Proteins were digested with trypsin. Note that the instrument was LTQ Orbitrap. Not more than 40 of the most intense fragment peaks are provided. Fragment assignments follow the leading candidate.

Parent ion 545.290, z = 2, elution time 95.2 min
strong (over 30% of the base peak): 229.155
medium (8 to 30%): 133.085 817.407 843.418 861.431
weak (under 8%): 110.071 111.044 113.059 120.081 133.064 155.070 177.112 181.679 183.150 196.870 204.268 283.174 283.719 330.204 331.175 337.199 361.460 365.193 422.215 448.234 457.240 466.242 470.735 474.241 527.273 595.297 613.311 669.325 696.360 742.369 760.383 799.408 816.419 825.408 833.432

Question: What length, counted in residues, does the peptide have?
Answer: Peptide length = 10 residues.

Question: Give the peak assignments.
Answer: {"229.155": "y2 +PL", "330.204": "y3 +T", "365.193": "b4", "466.242": "b5 +T", "613.311": "b6 +F", "760.383": "b7 +F", "861.431": "b8 +T", "448.234": "b5-18", "595.297": "b6-18", "742.369": "b7-18", "843.418": "b8-18", "422.215": "b8-18(2+)", "470.735": "b9-18(2+)", "337.199": "a4", "833.432": "a8", "110.071": "H immonium", "120.081": "F immonium"}

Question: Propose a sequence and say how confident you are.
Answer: {"GVAHTFFTPL": "secure, 99%"}

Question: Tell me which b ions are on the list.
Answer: b4, b5, b6, b7 and b8.

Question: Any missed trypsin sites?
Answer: None.